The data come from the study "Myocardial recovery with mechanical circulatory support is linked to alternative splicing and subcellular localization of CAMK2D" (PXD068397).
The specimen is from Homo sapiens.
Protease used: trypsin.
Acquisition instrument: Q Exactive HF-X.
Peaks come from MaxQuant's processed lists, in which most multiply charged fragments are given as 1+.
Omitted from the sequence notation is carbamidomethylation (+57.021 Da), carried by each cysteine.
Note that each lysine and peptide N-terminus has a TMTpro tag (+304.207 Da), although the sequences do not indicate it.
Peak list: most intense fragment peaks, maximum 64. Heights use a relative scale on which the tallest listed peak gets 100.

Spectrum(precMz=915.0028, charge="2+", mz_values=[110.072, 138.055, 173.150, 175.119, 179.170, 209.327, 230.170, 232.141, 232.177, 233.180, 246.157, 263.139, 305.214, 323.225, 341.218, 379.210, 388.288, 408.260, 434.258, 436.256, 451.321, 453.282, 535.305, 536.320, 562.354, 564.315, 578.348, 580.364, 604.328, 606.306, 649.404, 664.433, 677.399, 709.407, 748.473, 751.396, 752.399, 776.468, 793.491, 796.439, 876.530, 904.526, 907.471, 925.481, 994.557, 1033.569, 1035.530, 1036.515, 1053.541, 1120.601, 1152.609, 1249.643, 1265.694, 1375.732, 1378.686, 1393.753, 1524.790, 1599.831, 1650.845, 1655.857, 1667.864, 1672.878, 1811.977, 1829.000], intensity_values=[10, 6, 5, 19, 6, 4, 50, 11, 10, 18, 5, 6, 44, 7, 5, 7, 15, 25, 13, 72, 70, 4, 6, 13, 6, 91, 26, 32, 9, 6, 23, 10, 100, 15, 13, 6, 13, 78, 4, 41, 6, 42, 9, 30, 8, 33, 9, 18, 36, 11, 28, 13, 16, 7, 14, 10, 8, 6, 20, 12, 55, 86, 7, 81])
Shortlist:
1. MQLVQESEEK (99%)
Elemental formula: C66[13C]14H135N15[15N]4O26S
Calculated monoisotopic mass: 1827.9897 Da
Error: +0.7 ppm
Explained intensity: 67%
Cleavages seen: 9 of 9
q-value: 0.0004
Organism: Homo sapiens
Order not shown by the fragments: none
Identified fragments: 677.40 b3 | 564.32 b2 | 1829.00 precursor | 776.47 b4 | 436.26 b1 | 451.32 y1 | 305.21 tag ion | 904.53 b5 | 796.44 y4 | 1053.54 y6 | 1033.57 b6 | 580.36 y2 | 925.48 y5 | 1152.61 y7 | 408.26 a1 | 649.40 a3 | 1036.52 y6-NH3 | 1265.69 y8 | 709.41 y3 | 1378.69 b9 | 748.47 a4 | 1249.64 b8 | 536.32 a2 | 1120.60 b7 | 1393.75 y9 | 907.47 y5-H2O | 1035.53 y6-H2O | 1375.73 y9-H2O | 562.35 y2-H2O | 876.53 a5 | 341.22 int QLV